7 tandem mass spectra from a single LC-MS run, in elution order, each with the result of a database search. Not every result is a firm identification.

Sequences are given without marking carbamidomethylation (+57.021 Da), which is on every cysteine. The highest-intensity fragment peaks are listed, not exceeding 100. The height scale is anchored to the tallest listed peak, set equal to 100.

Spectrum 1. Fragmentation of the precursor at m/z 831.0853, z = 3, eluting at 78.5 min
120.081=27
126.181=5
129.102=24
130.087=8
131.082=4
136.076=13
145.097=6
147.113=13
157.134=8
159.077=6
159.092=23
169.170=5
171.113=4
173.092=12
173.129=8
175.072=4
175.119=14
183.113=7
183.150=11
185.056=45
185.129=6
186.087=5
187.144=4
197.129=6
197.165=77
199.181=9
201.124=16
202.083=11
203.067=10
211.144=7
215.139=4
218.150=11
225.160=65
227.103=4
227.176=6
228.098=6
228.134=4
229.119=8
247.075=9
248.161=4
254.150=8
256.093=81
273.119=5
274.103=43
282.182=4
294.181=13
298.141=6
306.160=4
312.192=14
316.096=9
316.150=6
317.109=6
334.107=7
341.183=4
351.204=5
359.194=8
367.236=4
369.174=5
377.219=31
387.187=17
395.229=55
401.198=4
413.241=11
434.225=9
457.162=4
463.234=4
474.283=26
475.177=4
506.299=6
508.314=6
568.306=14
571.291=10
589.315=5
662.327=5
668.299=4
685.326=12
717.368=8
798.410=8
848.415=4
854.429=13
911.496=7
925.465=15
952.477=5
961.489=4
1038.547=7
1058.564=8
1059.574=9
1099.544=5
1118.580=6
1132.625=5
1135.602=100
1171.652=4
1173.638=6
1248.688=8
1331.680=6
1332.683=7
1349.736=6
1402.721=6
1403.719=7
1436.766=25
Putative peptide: DSAIISANSDLACLFLLNHSEAK at M+2
Match confidence: fairly high
Runners-up: DSAIISAN[Deamidated]SDLACLFLLNHSEAK at M+1 - very low
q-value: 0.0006
Ions assigned, taking the likeliest candidate: 147.113 (y1 +K), 218.150 (y2 +A), 434.225 (y4 +SE), 685.326 (y6 +NH), 798.410 (y7 +L), 911.496 (y8 +L), 1058.564 (y9 +F), 1171.652 (y10 +L), 1331.680 (y11 +C), 1402.721 (y12 +A), 203.067 (b2 +DS), 274.103 (b3 +A), 387.187 (b4 +I), 129.102 (y1-H2O), 130.087 (y1-NH3), 201.124 (y2-NH3), 668.299 (y6-NH3), 185.056 (b2-H2O), 256.093 (b3-H2O), 369.174 (b4-H2O), 175.072 (a2), 359.194 (a4), 273.119 (int. SAN), 298.141 (int. SDL-H2O), 316.150 (int. SDL), 317.109 (int. NSD), 120.081 (immonium F), 1059.574 (y9 isotope), 1332.683 (y11 isotope), 1403.719 (y12 isotope)

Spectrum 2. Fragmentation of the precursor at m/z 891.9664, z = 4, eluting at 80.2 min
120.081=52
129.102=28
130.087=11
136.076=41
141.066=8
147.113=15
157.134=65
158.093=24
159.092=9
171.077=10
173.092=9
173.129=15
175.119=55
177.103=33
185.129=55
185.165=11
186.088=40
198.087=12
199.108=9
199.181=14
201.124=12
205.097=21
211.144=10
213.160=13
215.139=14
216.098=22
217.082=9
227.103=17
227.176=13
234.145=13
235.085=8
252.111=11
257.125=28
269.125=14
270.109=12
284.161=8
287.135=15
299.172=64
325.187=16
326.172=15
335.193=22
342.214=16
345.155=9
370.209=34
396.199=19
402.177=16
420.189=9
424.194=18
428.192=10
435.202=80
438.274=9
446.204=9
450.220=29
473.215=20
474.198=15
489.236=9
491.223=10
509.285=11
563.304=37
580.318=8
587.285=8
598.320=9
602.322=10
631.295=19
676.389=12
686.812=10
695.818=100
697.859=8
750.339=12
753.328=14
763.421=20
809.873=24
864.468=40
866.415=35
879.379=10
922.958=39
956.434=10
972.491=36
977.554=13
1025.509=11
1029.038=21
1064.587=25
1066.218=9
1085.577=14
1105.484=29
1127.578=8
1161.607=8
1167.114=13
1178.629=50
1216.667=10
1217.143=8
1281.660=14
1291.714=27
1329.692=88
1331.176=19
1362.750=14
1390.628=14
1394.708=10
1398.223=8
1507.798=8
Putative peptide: IANAITANHPEVYLIVLLIDERPEEVTDMER at M+1
Match confidence: high
Runners-up: none found
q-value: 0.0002
Ions assigned: 175.119 (y1 +R), 435.202 (y3 +ME), 750.339 (y6 +VTD), 1105.484 (y9 +PEE), 631.295 (y10++ +R), 1390.628 (y11 +E), 695.818 (y11++), 753.328 (y12++ +D), 809.873 (y13++ +I), 866.415 (y14++ +L), 922.958 (y15++ +L), 972.491 (y16++ +V), 1029.038 (y17++ +I), 1085.577 (y18++ +L), 1167.114 (y19++ +Y), 1329.692 (y22++ +PEV), 1398.223 (y23++ +H), 185.129 (b2 +IA), 299.172 (b3 +N), 370.209 (b4 +A), 1394.708 (b13), 697.859 (b13++), 1507.798 (b14 +L), 158.093 (y1-NH3), 287.135 (y2-NH3), 686.812 (y11-H2O++), 157.134 (a2), 342.214 (a4), 173.092 (int. TA), 173.129 (int. VT-CO), 185.165 (int. IV-CO), 186.088 (int. AN), 199.108 (int. PE-CO), 199.181 (int. LI-CO), 201.124 (int. VT), 213.160 (int. IV), 215.139 (int. IT), 217.082 (int. TD), 227.103 (int. PE), 227.176 (int. LI), 252.111 (int. NH), 257.125 (int. ANA), 326.172 (int. PEV), 424.194 (int. TANH), 489.236 (int. PEVY), 602.322 (int. PEVYL), 136.076 (immonium Y)

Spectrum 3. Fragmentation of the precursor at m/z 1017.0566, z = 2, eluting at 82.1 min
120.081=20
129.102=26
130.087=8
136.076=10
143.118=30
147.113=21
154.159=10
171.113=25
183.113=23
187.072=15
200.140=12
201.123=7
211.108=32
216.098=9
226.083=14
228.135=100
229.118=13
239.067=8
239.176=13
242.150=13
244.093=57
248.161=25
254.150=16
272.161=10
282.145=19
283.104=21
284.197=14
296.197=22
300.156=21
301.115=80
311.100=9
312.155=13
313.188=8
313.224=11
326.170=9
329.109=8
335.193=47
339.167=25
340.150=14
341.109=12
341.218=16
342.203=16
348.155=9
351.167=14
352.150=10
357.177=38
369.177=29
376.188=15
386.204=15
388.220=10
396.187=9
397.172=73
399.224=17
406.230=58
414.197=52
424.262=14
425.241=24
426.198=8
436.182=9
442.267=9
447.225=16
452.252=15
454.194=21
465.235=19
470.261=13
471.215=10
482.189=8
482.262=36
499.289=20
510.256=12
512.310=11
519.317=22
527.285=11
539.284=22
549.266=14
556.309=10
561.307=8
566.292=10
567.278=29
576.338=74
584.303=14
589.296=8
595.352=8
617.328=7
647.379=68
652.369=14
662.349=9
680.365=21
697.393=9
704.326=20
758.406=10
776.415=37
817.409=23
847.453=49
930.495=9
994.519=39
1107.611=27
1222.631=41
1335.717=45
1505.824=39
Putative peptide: LNEGIGIIDLFAEAGLASTK at M+1
Match confidence: high
Runners-up: none found
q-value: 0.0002
Ions assigned: 147.113 (y1 +K), 248.161 (y2 +T), 335.193 (y3 +S), 406.230 (y4 +A), 519.317 (y5 +L), 576.338 (y6 +G), 647.379 (y7 +A), 776.415 (y8 +E), 847.453 (y9 +A), 994.519 (y10 +F), 1107.611 (y11 +L), 1222.631 (y12 +D), 1335.717 (y13 +I), 1505.824 (y15 +GI), 228.135 (b2 +LN), 357.177 (b3 +E), 414.197 (b4 +G), 527.285 (b5 +I), 584.303 (b6 +G), 697.393 (b7 +I), 129.102 (y1-H2O), 130.087 (y1-NH3), 388.220 (y4-H2O), 758.406 (y8-H2O), 211.108 (b2-NH3), 339.167 (b3-H2O), 340.150 (b3-NH3), 396.187 (b4-H2O), 397.172 (b4-NH3), 510.256 (b5-NH3), 566.292 (b6-H2O), 567.278 (b6-NH3), 680.365 (b7-NH3), 200.140 (a2), 386.204 (a4), 499.289 (a5), 556.309 (a6), 143.118 (int. GI-CO), 171.113 (int. GI), 187.072 (int. EG), 201.123 (int. ID-CO), 216.098 (int. NE-CO), 226.083 (int. NE-H2O), 229.118 (int. ID), 242.150 (int. AGL), 244.093 (int. NE), 254.150 (int. LAS-H2O), 272.161 (int. LAS), 282.145 (int. EGI-H2O), 283.104 (int. NEG-H2O), 284.197 (int. IGI), 300.156 (int. EGI), 301.115 (int. NEG), 313.188 (int. AGLA), 341.218 (int. GIGI), 342.203 (int. IID), 348.155 (int. FAE), 376.188 (int. DLF), 399.224 (int. GIID), 447.225 (int. DLFA), 120.081 (immonium F)

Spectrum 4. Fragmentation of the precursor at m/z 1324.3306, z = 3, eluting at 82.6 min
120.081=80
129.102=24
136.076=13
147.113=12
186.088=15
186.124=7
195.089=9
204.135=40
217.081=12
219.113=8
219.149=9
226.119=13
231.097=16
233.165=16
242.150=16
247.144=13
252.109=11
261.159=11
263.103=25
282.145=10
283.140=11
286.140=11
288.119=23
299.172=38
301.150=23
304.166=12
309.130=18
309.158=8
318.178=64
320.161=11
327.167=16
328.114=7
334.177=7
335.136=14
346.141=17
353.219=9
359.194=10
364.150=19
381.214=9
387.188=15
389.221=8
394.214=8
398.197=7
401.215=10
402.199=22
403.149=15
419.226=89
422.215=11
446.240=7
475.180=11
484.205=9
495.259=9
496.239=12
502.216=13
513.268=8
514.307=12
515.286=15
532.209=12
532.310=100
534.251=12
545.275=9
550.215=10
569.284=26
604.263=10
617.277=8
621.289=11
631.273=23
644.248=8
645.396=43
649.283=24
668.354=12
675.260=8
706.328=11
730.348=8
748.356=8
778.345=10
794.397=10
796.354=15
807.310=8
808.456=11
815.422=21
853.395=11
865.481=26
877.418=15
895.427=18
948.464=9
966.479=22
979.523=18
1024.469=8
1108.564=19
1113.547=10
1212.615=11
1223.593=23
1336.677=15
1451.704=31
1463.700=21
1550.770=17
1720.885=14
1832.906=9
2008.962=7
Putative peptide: FDTEGVFVFIGHNPQTAFIQGLVDLDENGYILTNGK at M+2
Match confidence: fairly high
Runners-up: FDTEGVFVFIGHNPQ[Deamidated]TAFIQGLVDLDENGYILTNGK at M+1 - very low
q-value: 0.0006
Ions assigned, taking the likeliest candidate: 147.113 (y1 +K), 204.135 (y2 +G), 318.178 (y3 +N), 419.226 (y4 +T), 532.310 (y5 +L), 645.396 (y6 +I), 808.456 (y7 +Y), 865.481 (y8 +G), 979.523 (y9 +N), 1108.564 (y10 +E), 1223.593 (y11 +D), 1336.677 (y12 +L), 1451.704 (y13 +D), 1550.770 (y14 +V), 1720.885 (y16 +GL), 263.103 (b2 +FD), 364.150 (b3 +T), 550.215 (b5 +EG), 649.283 (b6 +V), 796.354 (b7 +F), 895.427 (b8 +V), 1463.700 (b13), 129.102 (y1-H2O), 186.124 (y2-H2O), 301.150 (y3-NH3), 401.215 (y4-H2O), 402.199 (y4-NH3), 515.286 (y5-NH3), 346.141 (b3-H2O), 475.180 (b4-H2O), 532.209 (b5-H2O), 631.273 (b6-H2O), 778.345 (b7-H2O), 877.418 (b8-H2O), 621.289 (a6), 186.088 (int. QG), 195.089 (int. GH), 217.081 (int. DT), 219.113 (int. AF), 219.149 (int. VF-CO), 226.119 (int. PQ), 231.097 (int. TE), 233.165 (int. FI-CO), 242.150 (int. IQ), 247.144 (int. VF), 252.109 (int. HN), 261.159 (int. FI), 286.140 (int. EGV), 288.119 (int. TEG), 299.172 (int. IQG), 304.166 (int. GVF), 309.130 (int. GHN), 309.158 (int. PQT-H2O), 320.161 (int. TAF), 327.167 (int. PQT), 334.177 (int. GYI), 335.136 (int. NGY), 387.188 (int. TEGV), 389.221 (int. FIQ), 394.214 (int. FVF), 403.149 (int. DTEG), 422.215 (int. IGHN), 446.240 (int. FIQG), 545.275 (int. PQTAF), 120.081 (immonium F), 136.076 (immonium Y)

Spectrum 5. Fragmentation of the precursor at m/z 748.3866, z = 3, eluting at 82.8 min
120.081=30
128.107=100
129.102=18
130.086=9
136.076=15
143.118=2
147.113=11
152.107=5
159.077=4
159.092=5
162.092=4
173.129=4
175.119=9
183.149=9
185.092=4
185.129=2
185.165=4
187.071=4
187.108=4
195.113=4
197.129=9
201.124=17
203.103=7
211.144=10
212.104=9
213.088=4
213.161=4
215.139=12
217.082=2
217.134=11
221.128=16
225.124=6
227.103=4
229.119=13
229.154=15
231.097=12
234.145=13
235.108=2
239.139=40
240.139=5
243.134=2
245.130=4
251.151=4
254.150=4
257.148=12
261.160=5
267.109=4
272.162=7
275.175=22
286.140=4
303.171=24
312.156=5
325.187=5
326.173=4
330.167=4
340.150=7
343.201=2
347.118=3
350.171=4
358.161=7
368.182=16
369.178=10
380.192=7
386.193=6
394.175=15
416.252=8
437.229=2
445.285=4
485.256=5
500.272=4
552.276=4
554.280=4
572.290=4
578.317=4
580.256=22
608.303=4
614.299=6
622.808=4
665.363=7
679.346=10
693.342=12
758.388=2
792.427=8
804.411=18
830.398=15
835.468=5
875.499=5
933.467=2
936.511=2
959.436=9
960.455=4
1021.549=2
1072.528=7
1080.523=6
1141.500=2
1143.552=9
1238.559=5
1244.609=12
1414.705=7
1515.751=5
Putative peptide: LVHEEALVIPNYYTDFYR at M+1
Match confidence: very low
Runners-up: none found
Ions assigned: 175.119 (y1 +R), 485.256 (y3 +FY), 243.134 (y3++), 1141.500 (y8), 1238.559 (y9 +P), 213.161 (b2 +LV), 608.303 (b5 +HEE), 679.346 (b6 +A), 792.427 (b7 +L), 185.165 (a2), 120.081 (immonium F), 136.076 (immonium Y)

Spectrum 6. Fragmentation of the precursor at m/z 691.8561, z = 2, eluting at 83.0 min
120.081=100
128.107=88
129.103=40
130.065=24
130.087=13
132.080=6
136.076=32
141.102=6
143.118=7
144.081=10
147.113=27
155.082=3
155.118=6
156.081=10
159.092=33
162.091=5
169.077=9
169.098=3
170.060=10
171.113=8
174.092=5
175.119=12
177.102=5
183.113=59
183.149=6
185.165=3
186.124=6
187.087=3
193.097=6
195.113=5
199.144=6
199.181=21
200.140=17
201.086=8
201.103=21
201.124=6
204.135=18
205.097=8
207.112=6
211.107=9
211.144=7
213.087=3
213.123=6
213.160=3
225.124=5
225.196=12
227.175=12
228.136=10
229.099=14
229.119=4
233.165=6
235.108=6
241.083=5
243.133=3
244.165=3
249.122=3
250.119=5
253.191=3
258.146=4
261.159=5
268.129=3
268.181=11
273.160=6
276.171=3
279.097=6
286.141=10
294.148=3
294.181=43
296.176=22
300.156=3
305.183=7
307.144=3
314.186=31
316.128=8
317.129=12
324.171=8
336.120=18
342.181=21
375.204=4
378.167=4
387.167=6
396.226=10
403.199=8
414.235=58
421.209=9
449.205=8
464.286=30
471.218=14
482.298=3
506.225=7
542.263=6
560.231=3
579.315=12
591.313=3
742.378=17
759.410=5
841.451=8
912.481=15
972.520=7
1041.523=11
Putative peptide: [Acetyl]-IWEAVYDGIFK
Match confidence: fairly high
Runners-up: none found
Precursor mass error: +4.2 ppm
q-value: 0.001
Ions assigned: 147.113 (y1 +K), 294.181 (y2 +F), 464.286 (y4 +GI), 579.315 (y5 +D), 742.378 (y6 +Y), 841.451 (y7 +V), 912.481 (y8 +A), 1041.523 (y9 +E), 342.181 (b2 +[Acetyl]-IW), 542.263 (b4 +EA), 129.103 (y1-H2O), 130.087 (y1-NH3), 276.171 (y2-H2O), 324.171 (b2-H2O), 128.107 (a1), 314.186 (a2), 143.118 (int. AV-CO), 171.113 (int. AV), 201.086 (int. EA), 233.165 (int. IF-CO), 261.159 (int. IF), 279.097 (int. YD), 286.141 (int. DGI), 300.156 (int. EAV), 316.128 (int. WE), 336.120 (int. YDG), 378.167 (int. VYD), 387.167 (int. WEA), 449.205 (int. AVYD), 120.081 (immonium F), 136.076 (immonium Y), 159.092 (immonium W)

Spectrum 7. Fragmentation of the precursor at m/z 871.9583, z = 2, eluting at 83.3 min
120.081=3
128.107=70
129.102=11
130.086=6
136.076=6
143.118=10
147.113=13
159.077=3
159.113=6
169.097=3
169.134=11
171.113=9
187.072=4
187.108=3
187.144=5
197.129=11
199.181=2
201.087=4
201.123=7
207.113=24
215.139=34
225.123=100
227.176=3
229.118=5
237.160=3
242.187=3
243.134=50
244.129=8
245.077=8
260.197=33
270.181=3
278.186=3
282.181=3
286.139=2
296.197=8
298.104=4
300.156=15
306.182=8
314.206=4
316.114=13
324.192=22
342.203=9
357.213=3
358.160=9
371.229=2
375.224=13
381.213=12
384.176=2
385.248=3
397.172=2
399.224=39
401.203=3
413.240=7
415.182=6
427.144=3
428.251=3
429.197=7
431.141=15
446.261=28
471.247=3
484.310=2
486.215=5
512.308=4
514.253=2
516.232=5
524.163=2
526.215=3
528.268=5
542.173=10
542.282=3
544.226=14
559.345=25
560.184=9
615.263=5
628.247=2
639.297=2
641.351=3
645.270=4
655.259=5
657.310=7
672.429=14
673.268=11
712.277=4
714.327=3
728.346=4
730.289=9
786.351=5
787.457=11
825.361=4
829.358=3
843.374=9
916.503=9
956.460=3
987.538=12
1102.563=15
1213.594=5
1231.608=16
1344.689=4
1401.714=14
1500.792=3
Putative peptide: [Acetyl]-LSVGLEDAEDIIADLK
Match confidence: fairly high
Runners-up: none found
Precursor mass error: +2.0 ppm
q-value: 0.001
Ions assigned: 147.113 (y1 +K), 260.197 (y2 +L), 375.224 (y3 +D), 446.261 (y4 +A), 559.345 (y5 +I), 672.429 (y6 +I), 787.457 (y7 +D), 916.503 (y8 +E), 987.538 (y9 +A), 1102.563 (y10 +D), 1231.608 (y11 +E), 1344.689 (y12 +L), 1401.714 (y13 +G), 1500.792 (y14 +V), 243.134 (b2 +[Acetyl]-LS), 342.203 (b3 +V), 399.224 (b4 +G), 512.308 (b5 +L), 641.351 (b6 +E), 956.460 (b9 +DAE), 129.102 (y1-H2O), 130.086 (y1-NH3), 242.187 (y2-H2O), 357.213 (y3-H2O), 428.251 (y4-H2O), 1213.594 (y11-H2O), 225.123 (b2-H2O), 324.192 (b3-H2O), 381.213 (b4-H2O), 128.107 (a1), 215.139 (a2), 314.206 (a3), 371.229 (a4), 484.310 (a5), 143.118 (int. GL-CO), 159.077 (int. DA-CO), 159.113 (int. SV-CO), 169.097 (int. SV-H2O), 171.113 (int. GL), 187.072 (int. DA), 187.108 (int. SV), 199.181 (int. II-CO), 201.087 (int. AE), 201.123 (int. DI-CO), 227.176 (int. II), 229.118 (int. DI), 244.129 (int. SVG), 245.077 (int. ED), 270.181 (int. VGL), 298.104 (int. EDA-H2O), 300.156 (int. GLE), 316.114 (int. EDA), 358.160 (int. LED), 413.240 (int. DIIA), 415.182 (int. GLED), 429.197 (int. LEDA), 431.141 (int. DAED), 471.247 (int. EDII)

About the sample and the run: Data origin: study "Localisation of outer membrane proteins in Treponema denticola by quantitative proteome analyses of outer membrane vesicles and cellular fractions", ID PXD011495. Sampled organism(s): Treponema denticola ATCC 35405. Recorded for this sample: strain: ATCC 35405. The sample was digested using trypsin. Instrument: Q Exactive; fragmentation: HCD.